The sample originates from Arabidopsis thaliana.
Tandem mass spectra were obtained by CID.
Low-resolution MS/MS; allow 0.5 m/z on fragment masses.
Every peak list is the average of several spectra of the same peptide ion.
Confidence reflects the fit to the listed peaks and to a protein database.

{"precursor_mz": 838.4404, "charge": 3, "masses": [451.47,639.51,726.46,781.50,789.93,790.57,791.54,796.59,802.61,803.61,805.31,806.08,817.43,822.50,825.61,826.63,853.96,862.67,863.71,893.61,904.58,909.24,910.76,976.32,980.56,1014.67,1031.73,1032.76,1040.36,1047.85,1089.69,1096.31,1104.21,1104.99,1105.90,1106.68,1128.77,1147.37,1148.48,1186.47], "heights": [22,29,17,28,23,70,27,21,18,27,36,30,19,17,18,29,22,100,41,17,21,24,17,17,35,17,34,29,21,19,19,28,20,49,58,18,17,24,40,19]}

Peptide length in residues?
A total of 16 residues.

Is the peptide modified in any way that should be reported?
Reportable modification: yes; an iTRAQ 8-plex tag on the N-terminus, carbamidomethylation on C8 and an iTRAQ 8-plex tag on K16.

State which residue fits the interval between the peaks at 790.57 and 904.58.
The spacing comes out at 114.01. That corresponds to asparagine (N), residue mass 114.04.

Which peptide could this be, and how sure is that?
[iTRAQ8plex]-EYQALAHC[Carbamidomethyl]FGQNPELK[iTRAQ8plex], almost certain, 99%

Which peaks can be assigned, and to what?
451.47 = y1; 639.51 = b8²⁺; 790.57 = y4; 791.54 = y4 isotope; 796.59 = b4 or b11-H2O²⁺; 805.31 = b11²⁺; 862.67 = b12²⁺; 904.58 = y5; 980.56 = b6; 1014.67 = y6-H2O; 1031.73 = y15-H2O²⁺ or b15²⁺; 1089.69 = y7

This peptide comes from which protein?
3-oxoacyl-[acyl-carrier-protein] synthase II, chloroplastic (KAS2, Q9C9P4), residues 443 to 458.

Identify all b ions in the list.
b6, b8, b11 and b12.

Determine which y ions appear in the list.
y1, y4, y5 and y7.